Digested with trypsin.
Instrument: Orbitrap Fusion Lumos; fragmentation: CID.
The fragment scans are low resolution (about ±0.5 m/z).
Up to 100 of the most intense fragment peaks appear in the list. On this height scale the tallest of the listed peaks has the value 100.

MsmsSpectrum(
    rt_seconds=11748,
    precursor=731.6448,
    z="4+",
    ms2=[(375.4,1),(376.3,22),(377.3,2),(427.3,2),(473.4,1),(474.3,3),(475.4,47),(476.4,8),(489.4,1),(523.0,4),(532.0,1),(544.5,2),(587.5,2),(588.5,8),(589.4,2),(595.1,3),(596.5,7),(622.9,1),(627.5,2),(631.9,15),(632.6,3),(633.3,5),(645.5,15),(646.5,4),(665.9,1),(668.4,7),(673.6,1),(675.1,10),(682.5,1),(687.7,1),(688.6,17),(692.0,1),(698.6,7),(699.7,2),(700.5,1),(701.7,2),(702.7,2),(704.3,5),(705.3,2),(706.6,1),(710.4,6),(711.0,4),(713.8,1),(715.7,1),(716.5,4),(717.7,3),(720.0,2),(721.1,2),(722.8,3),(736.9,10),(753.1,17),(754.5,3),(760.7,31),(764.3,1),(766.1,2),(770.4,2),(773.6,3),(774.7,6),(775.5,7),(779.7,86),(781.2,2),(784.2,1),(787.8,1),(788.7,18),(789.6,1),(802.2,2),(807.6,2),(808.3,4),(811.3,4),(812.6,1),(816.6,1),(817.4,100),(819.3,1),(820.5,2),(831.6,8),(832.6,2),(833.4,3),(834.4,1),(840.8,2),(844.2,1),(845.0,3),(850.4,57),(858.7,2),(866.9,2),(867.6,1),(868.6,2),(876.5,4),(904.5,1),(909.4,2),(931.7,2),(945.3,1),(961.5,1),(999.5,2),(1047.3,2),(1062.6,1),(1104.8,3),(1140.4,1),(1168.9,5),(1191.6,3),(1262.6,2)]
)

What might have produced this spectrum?
(+229.16)-SNLC(+57.02)ATWEALEAC(+57.02)K(+229.16)DAGLVK(+229.16) 0.99

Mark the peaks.
376.3: y(1) | 377.3: y(1) isotope | 475.4: y(2) | 476.4: y(2) isotope | 544.5: b(3) | 588.5: y(3) | 589.4: y(3) isotope | 631.9: b(9)(2+) | 645.5: y(4) | 646.5: y(4) isotope | 675.1: y(8)(2+) | 688.6: b(10)(2+) | 704.3: b(4) | 705.3: b(4) isotope | 716.5: y(5) | 753.1: b(11)(2+) | 775.5: b(5) | 779.7: b(12)-H2O(2+) | 788.7: b(12)(2+) | 868.6: b(13)(2+) | 876.5: b(6) | 1191.6: b(8) | 1262.6: b(9)